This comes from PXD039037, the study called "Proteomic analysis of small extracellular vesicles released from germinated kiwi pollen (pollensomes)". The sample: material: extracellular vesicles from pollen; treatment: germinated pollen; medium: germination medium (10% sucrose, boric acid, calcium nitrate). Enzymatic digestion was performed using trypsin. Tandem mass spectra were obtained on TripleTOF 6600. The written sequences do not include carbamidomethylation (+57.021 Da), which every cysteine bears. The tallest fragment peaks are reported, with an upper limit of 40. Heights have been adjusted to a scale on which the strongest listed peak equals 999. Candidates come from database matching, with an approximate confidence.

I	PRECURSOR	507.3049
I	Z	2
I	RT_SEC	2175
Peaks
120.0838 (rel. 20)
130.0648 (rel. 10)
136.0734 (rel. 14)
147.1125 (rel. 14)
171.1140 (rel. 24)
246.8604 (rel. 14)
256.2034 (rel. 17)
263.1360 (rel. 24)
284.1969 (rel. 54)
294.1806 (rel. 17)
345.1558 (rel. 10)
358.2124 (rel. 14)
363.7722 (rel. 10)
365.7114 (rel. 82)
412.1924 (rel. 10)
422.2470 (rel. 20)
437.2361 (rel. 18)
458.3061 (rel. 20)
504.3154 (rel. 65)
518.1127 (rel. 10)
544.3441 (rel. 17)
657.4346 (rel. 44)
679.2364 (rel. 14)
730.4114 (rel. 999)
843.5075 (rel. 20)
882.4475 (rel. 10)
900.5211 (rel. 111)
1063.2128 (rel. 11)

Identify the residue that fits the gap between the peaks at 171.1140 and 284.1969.
The residue mass of leucine or isoleucine (L/I) is 113.0841, which matches the gap of 113.0829.

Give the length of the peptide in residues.
Number of residues: 9.

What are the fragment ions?
147.1125 y1, 171.1140 b2, 256.2034 a3, 284.1969 b3, 294.1806 y2, 358.2124 PLF internal, 365.7114 y6++, 422.2470 y7++, 437.2361 IPEP internal, 504.3154 y4, 730.4114 y6, 843.5075 y7, 900.5211 y8

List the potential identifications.
IGIPEPLFK - 99%

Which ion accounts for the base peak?
m/z 730.4114 corresponds to y6, i.e. the last 6 residues (PEPLFK), charge 1+.

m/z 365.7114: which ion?
The peak at m/z 365.7114 is the ion y6++, which here means the last 6 residues (PEPLFK), charge 2+.